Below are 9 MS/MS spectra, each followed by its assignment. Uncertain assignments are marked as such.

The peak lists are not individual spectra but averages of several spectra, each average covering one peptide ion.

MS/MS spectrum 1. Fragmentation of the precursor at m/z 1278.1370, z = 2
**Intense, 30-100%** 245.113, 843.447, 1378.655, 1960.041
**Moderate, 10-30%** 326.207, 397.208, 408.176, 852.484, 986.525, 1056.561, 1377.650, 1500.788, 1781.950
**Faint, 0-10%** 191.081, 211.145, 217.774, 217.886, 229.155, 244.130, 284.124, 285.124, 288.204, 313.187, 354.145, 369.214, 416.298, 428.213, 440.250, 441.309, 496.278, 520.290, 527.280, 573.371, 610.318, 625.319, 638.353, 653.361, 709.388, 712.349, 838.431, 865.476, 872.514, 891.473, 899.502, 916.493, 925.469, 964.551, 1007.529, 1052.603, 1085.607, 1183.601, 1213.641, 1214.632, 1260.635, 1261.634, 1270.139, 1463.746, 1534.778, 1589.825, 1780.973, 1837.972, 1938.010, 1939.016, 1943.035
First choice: NSTAMLTTFN[Deamidated]EVNMKPIMDLRK (0.30) / NSTAMLTTFNEVN[Deamidated]MKPIMDLRK (0.25)
The site of the modification is ambiguous.
Explained peaks (top candidate): {"y3": 416.298, "y7": 872.514, "y16": 1938.010, "b3-H2O": 285.124, "y16 iso1": 1939.016}

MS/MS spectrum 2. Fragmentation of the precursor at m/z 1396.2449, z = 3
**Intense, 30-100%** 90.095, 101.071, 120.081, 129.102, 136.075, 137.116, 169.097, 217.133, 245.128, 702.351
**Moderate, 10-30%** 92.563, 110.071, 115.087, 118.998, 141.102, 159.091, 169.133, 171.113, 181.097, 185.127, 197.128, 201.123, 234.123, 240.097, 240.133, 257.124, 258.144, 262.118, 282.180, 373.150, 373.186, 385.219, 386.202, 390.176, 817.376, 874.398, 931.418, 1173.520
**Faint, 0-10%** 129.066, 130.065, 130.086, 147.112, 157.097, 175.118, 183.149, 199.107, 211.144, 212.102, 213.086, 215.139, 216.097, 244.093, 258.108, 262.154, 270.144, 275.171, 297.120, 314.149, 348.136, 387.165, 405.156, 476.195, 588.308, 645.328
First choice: N[Deamidated]FQQFFGDDSPFC[Carbamidomethyl]QEGSPFQSSPFCQGGQGGN[Deamidated]GGGQQQK (0.25) / NFQQFFGDDSPFC[Carbamidomethyl]QEGSPFQSSPFCQ[Deamidated]GGQGGN[Deamidated]GGGQQQK (0.10) / NFQQFFGDDSPFC[Carbamidomethyl]QEGSPFQ[Deamidated]SSPFCQGGQGGN[Deamidated]GGGQQQK (0.10) / NFQQFFGDDSPFC[Carbamidomethyl]Q[Deamidated]EGSPFQSSPFCQGGQGGN[Deamidated]GGGQQQK (0.05)
The site of the modification is ambiguous.
Explained peaks (top candidate): {"y1": 147.112, "y2": 275.171, "y5": 588.308, "y6": 645.328, "y7": 702.351, "y8": 817.376, "y9": 874.398, "y10": 931.418, "y13": 1173.520, "y1-H2O": 129.102, "y1-NH3": 130.086, "y2-NH3": 258.144, "y3-H2O": 385.219, "y3-NH3": 386.202, "b3-H2O": 373.150, "internal-GQQ": 314.149, "internal-PFC": 348.136, "internal-PFQ": 373.186, "internal-PFC[Carbamidomethyl]": 405.156, "internal-PFCQ": 476.195, "imm. Q": 101.071, "imm. F": 120.081}

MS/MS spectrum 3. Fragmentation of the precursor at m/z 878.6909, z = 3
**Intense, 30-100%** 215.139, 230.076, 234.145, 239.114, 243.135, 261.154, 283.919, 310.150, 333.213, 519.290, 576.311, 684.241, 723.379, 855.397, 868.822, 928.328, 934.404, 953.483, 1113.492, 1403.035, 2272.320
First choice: NDAMHDPM[Oxidation]VN[Deamidated]ESYC[Carbamidomethyl]ETFGWVSK (0.85)
Explained peaks: {"y2": 234.145, "y3": 333.213, "y4": 519.290, "y5": 576.311, "y6": 723.379, "y8": 953.483, "y9": 1113.492, "b2": 230.076, "b6": 684.241, "b8": 928.328}

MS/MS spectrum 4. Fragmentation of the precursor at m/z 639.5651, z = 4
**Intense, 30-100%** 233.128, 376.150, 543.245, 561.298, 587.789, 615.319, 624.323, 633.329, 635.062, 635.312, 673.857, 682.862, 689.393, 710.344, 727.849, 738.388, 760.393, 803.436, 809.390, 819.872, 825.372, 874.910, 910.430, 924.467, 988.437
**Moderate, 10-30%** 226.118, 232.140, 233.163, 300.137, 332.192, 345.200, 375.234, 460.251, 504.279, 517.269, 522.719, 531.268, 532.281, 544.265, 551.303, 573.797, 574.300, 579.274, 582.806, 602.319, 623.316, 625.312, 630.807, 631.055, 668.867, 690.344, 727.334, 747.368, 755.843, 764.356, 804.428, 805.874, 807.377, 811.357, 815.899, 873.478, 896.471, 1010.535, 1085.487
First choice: NQRPELWHN[Deamidated]YNGQIN[Deamidated]KGESIR (0.50) / NQRPELWHNYN[Deamidated]GQIN[Deamidated]KGESIR (0.35) / NQRPELWHN[Deamidated]YN[Deamidated]GQINKGESIR (0.10)
The site of the modification is ambiguous.
Explained peaks (top candidate): {"y3": 375.234, "y4": 504.279, "y5": 561.298, "y6": 689.393, "y6^2+": 345.200, "y12^2+": 690.344, "b6": 738.388, "b7": 924.467, "b8^2+": 531.268, "b11^2+": 727.334, "b12^2+": 755.843, "b13^2+": 819.872, "b13-NH3^2+": 811.357, "a7": 896.471, "p-H2O^4+": 635.062, "p-NH3^4+": 635.312}

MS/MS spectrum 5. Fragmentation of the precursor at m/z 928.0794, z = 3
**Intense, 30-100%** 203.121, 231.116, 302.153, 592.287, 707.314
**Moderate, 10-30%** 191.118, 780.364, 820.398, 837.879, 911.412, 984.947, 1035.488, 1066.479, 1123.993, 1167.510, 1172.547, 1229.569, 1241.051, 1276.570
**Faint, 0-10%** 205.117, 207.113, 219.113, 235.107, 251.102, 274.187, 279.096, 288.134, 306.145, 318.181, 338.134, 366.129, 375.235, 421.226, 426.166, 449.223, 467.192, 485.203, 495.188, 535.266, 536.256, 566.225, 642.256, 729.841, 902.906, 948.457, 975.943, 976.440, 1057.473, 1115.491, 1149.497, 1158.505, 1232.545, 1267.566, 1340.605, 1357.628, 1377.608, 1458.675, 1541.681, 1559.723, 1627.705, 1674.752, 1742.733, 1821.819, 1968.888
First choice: MVAFSN[Deamidated]YFFDTTQGHSQIN[Deamidated]GC[Carbamidomethyl]TVR (0.99)
Explained peaks: {"y2": 274.187, "y3": 375.235, "y4": 535.266, "y5": 592.287, "y6": 707.314, "y7": 820.398, "y8": 948.457, "y9": 1035.488, "y10": 1172.547, "y11": 1229.569, "y12": 1357.628, "y13": 1458.675, "y13^2+": 729.841, "y14": 1559.723, "y14^2+": 780.364, "y15": 1674.752, "y15^2+": 837.879, "y16": 1821.819, "y16^2+": 911.412, "y17": 1968.888, "y17^2+": 984.947, "y18^2+": 1066.479, "y19^2+": 1123.993, "y20^2+": 1167.510, "y21^2+": 1241.051, "y22^2+": 1276.570, "b2": 231.116, "b3": 302.153, "b4": 449.223, "b5": 536.256, "y5-NH3^2+": 288.134, "y12-NH3": 1340.605, "y16-NH3^2+": 902.906, "y17-H2O^2+": 975.943, "y17-NH3^2+": 976.440, "y18-H2O^2+": 1057.473, "y20-H2O^2+": 1158.505, "y22-H2O^2+": 1267.566, "a2": 203.121, "a4": 421.226, "internal-AF-CO": 191.118, "internal-FS-CO": 207.113, "internal-AF": 219.113, "internal-FS": 235.107, "internal-N[Deamidated]Y-CO": 251.102, "internal-N[Deamidated]Y": 279.096, "internal-AFS": 306.145, "internal-VAF": 318.181, "internal-SN[Deamidated]Y": 366.129, "internal-N[Deamidated]YF": 426.166}

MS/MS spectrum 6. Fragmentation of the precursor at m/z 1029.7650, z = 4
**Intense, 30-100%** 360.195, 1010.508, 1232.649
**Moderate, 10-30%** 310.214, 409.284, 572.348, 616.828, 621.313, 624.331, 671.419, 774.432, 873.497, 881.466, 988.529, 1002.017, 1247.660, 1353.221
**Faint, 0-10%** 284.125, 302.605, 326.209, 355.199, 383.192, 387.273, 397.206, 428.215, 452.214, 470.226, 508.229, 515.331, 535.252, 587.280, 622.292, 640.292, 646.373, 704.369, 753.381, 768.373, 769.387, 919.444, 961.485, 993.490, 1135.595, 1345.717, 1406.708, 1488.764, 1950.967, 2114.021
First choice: NQHQIFLEPEGLTSNEIYPN[Deamidated]GISTSLPFDVQMQIVR (0.99)
Explained peaks: {"y3": 387.273, "y4": 515.331, "y5": 646.373, "y6": 774.432, "y7": 873.497, "y8": 988.529, "y9": 1135.595, "y10": 1232.649, "y10^2+": 616.828, "y18^2+": 1002.017, "b4": 508.229, "b5": 621.313, "b6": 768.373, "b7": 881.466, "b8": 1010.508, "b12": 1406.708, "b16^2+": 919.444, "b17": 1950.967, "b18": 2114.021, "b8-NH3": 993.490, "internal-PEG": 284.125, "internal-PN[Deamidated]GI": 383.192, "internal-PEGL": 397.206, "internal-PN[Deamidated]GIS": 470.226, "internal-PFDVQ": 587.280, "b6 iso1": 769.387}

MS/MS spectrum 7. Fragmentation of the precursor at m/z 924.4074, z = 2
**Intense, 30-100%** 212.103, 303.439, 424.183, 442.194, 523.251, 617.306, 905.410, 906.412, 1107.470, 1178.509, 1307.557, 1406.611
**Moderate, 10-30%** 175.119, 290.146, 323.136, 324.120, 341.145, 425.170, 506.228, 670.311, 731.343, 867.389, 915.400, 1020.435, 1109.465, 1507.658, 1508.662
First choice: N[Deamidated]PQTVEASDSSNPMVDR (0.95)
Explained peaks: {"y1": 175.119, "y2": 290.146, "y5": 617.306, "y6": 731.343, "y8": 905.410, "y9": 1020.435, "y10": 1107.470, "y11": 1178.509, "y12": 1307.557, "y13": 1406.611, "y14": 1507.658, "b3": 341.145, "b4": 442.194, "b6": 670.311, "b3-H2O": 323.136, "b3-NH3": 324.120, "b4-H2O": 424.183, "b4-NH3": 425.170, "b5-H2O": 523.251, "p-H2O^2+": 915.400, "internal-NP": 212.103, "y8 iso1": 906.412, "y14 iso1": 1508.662}

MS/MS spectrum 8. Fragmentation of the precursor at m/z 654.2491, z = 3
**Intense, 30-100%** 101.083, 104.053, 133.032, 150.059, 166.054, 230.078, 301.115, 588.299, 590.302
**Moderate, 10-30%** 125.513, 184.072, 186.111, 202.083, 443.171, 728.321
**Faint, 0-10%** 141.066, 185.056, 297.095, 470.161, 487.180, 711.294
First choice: NDAADLGAAGGMGGMGGM[Oxidation]GGMM[Oxidation] (0.15) / NDAADLGAAGGMGGM[Oxidation]GGMGGMM[Oxidation] (0.15) / NDAADLGAAGGM[Oxidation]GGMGGMGGMM[Oxidation] (0.15) / NDAADLGAAGGMGGM[Oxidation]GGMGGM[Oxidation]M (0.10)
The site of the modification is ambiguous.
Explained peaks (top candidate): {"y1": 166.054, "y2": 297.095, "b2": 230.078, "b3": 301.115, "b5": 487.180, "b8": 728.321, "b8-NH3": 711.294, "a2": 202.083, "imm. M": 104.053}

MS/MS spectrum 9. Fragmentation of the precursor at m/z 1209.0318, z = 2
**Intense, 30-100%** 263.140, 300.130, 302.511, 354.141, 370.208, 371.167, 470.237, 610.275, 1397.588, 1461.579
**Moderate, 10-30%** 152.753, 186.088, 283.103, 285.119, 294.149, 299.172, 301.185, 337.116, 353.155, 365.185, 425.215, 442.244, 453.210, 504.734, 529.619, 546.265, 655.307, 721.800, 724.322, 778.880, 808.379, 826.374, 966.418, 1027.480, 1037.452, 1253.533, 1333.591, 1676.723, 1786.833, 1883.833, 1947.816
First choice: NGQAVGTNTIGSSEAC[Carbamidomethyl]M[Oxidation]LGGMAM[Oxidation]K (0.85)
Explained peaks: {"y2": 294.149, "y3": 365.185, "y6": 610.275, "y14": 1461.579, "y19": 1947.816, "b3": 300.130, "b4": 371.167, "b5": 470.237, "y3-CH4SO": 301.185, "y6-CH4SO": 546.265, "y9-CH4SO": 966.418, "y10-CH4SO": 1037.452, "y12-CH4SO": 1253.533, "y14-CH4SO": 1397.588, "y19-CH4SO": 1883.833, "b3-NH3": 283.103, "b4-H2O": 353.155, "b4-NH3": 354.141, "b5-NH3": 453.210, "b9-NH3": 826.374, "b17-H2O": 1676.723, "a5": 442.244, "internal-GQ": 186.088, "internal-QAV": 299.172}

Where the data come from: In terms of species, the sample is from Escherichia coli. Fragmentation mode: HCD.